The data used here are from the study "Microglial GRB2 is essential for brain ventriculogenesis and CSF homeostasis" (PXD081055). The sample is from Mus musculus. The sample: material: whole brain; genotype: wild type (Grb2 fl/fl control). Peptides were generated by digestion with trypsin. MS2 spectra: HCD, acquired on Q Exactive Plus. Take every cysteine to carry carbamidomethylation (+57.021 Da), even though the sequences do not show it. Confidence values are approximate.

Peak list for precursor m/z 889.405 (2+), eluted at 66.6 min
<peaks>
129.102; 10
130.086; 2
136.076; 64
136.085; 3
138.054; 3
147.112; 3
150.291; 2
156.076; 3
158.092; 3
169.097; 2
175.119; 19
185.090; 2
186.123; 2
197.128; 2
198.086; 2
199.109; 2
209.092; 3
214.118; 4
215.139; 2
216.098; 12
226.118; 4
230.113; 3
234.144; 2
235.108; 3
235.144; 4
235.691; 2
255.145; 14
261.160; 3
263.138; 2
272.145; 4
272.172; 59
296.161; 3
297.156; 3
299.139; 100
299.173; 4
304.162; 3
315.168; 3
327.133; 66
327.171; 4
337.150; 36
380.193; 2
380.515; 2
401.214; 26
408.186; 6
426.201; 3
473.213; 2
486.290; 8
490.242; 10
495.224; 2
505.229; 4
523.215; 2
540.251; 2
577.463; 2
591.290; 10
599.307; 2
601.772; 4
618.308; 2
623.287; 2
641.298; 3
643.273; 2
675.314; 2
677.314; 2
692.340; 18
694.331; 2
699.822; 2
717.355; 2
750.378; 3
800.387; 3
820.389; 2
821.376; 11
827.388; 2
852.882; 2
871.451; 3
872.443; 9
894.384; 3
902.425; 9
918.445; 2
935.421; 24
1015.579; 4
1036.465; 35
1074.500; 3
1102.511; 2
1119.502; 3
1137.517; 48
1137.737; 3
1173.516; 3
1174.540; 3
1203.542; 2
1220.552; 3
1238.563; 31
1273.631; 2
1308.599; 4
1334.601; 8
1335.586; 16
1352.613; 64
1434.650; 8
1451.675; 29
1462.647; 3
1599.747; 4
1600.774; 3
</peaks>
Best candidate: YYVNTTTNETTWER (very strong)
Chemical formula: C78H112N20O28; Explained intensity: 66%; Cleavages seen: 12 of 13; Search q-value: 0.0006; Source protein: Growth arrest-specific protein 7 (Gas7, Q60780)
What each peak is: 136.076 (immonium Y); 158.092 (y1-NH3); 175.119 (y1); 186.123 (int VN-CO); 198.086 (int NT-H2O); 214.118 (int VN); 216.098 (int NT); 235.144 (int YV-CO); 263.138 (int YV); 297.156 (int VNT-H2O); 299.139 (a2); 304.162 (y2); 315.168 (int VNT); 327.133 (b2); 408.186 (b3-H2O); 426.201 (b3); 473.213 (y3-NH3); 490.242 (y3); 523.215 (b4-NH3); 540.251 (b4); 591.290 (y4); 623.287 (b5-H2O); 641.298 (b5); 675.314 (y5-NH3); 692.340 (y5); 821.376 (y6); 935.421 (y7); 1036.465 (y8); 1119.502 (y9-H2O); 1137.517 (y9); 1220.552 (y10-H2O); 1238.563 (y10); 1334.601 (y11-H2O); 1335.586 (y11-NH3); 1352.613 (y11); 1434.650 (y12-NH3); 1451.675 (y12)